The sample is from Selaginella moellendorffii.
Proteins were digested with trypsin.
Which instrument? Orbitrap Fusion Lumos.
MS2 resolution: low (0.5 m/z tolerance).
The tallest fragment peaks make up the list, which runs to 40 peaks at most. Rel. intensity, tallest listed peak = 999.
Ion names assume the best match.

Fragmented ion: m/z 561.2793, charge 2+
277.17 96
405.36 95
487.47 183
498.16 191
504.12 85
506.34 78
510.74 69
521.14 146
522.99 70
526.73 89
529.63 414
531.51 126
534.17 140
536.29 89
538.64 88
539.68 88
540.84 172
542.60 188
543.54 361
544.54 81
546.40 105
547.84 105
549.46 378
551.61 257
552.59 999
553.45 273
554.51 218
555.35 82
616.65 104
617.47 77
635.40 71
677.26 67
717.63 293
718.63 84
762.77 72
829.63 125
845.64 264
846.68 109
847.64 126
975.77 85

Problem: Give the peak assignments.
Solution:
277.17 b2
405.36 b3
487.47 y4
506.34 b4
552.59 p-H2O++
616.65 y5
635.40 b5
717.63 y6
718.63 y6 M+1
829.63 b7-H2O
845.64 y7
846.68 y7 M+1
847.64 b7
975.77 b8

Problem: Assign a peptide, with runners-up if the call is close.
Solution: {"M[Oxidation]EQTELVQK": "99%"}

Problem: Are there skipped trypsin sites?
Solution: There are none.

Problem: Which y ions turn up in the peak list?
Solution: y4, y5, y6 and y7.